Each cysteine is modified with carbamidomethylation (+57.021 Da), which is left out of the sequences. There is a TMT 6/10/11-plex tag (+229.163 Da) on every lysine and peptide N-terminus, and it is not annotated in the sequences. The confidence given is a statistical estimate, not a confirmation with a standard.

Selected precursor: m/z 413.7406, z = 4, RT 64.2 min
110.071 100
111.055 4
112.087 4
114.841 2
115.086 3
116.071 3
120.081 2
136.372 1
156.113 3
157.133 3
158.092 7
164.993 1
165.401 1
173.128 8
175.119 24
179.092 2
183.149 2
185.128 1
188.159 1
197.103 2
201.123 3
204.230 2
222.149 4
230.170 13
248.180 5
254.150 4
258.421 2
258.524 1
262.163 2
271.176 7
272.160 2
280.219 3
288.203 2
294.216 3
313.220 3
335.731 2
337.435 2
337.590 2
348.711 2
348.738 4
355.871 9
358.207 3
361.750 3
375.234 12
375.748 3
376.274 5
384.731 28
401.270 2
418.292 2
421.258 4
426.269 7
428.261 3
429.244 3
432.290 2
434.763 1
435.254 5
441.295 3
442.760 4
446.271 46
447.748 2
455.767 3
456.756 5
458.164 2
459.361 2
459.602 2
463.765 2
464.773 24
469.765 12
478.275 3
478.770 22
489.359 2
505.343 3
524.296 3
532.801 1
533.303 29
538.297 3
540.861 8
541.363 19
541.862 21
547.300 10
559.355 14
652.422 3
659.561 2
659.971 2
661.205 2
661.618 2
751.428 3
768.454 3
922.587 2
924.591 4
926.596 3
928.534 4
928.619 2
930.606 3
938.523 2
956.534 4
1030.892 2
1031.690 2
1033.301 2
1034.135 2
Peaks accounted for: 175.119: y(1) +R | 288.203: y(2) +I | 375.234: y(3) +S | 446.271: y(4) +A | 559.355: y(5) +I | 348.711: y(6)²⁺ +H | 222.149: b(2)²⁺ +GR | 768.454: b(5) +PLD | 384.731: b(5)²⁺ | 435.254: b(6)²⁺ +T | 956.534: b(7) +S | 478.770: b(7)²⁺ | 547.300: b(8)²⁺ +H | 158.092: y(1)-NH3 | 271.176: y(2)-NH3 | 358.207: y(3)-NH3 | 428.261: y(4)-H2O | 429.244: y(4)-NH3 | 426.269: b(2)-NH3 | 262.163: b(3)-NH3²⁺ | 751.428: b(5)-NH3 | 938.523: b(7)-H2O | 469.765: b(7)-H2O²⁺ | 538.297: b(8)-H2O²⁺ | 928.534: a(7) | 157.133: internal IA-CO | 173.128: internal SI-CO | 185.128: internal IA | 201.123: internal SI | 254.150: internal IAS-H2O | 272.160: internal IAS | 110.071: immonium H | 112.087: immonium R-NH3 | 230.170: cleaved tag
Match: GRPLDTSHIASIR (near certain, 99%)
Formula: C68[13C]4H123N22[15N]O21 | Cleavages seen: 9 of 12 | Measured neutral mass: 1650.933 Da

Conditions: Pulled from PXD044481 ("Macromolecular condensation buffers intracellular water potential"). The analysed material came from Mus musculus. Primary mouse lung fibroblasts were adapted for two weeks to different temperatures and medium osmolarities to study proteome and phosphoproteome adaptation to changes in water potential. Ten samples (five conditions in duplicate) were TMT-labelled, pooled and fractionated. Sample details: material: primary lung fibroblasts; tmt channels: control, hypoosmotic, hyperosmotic, low temperature, high temperature (duplicates) mixed in one run. Digestion: trypsin. MS instrument: Q Exactive | fragmentation: HCD.